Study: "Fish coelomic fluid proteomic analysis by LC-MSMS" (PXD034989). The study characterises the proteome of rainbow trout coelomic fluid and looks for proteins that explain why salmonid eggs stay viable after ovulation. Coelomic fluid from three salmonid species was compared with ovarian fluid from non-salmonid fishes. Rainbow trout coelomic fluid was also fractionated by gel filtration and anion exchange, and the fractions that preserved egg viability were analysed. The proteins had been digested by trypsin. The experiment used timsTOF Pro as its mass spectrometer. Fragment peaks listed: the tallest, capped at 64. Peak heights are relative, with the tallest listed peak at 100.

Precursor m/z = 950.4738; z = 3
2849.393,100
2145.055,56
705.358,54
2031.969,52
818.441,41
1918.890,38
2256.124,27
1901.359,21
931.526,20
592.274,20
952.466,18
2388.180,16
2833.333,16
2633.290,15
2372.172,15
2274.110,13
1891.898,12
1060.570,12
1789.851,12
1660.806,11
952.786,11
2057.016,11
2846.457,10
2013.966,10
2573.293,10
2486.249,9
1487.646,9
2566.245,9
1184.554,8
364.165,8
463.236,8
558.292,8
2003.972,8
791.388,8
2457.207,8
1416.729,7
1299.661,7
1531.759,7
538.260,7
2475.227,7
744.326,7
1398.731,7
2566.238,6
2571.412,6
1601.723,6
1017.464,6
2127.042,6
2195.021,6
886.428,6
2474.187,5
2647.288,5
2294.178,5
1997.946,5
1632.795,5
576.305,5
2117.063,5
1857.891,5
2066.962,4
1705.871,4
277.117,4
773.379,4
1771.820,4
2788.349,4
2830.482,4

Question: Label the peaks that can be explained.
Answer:
  2849.393 precursor
  2145.055 b19
  705.358 y6
  2031.969 b18
  818.441 y7
  1918.890 b17
  931.526 y8
  592.274 y5
  2274.110 y20
  1060.570 y9
  1789.851 b16
  1660.806 b15
  2013.966 b18-H2O
  2573.293 y23
  2486.249 b22
  364.165 y3
  463.236 y4
  558.292 b5-H2O
  2003.972 a18
  791.388 b7
  2457.207 y22-NH3
  1416.729 b13
  1299.661 b12-H2O
  1531.759 b14
  1398.731 b13-H2O
  2127.042 b19-H2O
  886.428 b16-H2O^2
  576.305 b5
  2117.063 a19
  277.117 b2
  773.379 b7-H2O
  1771.820 b16-H2O

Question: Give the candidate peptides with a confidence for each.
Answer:
* FEVTVQSPDKVSVDEEELIIEVC[Carbamidomethyl]GK [0.99]

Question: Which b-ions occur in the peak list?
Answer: b2, b5, b7, b13, b14, b15, b16, b17, b18, b19 and b22.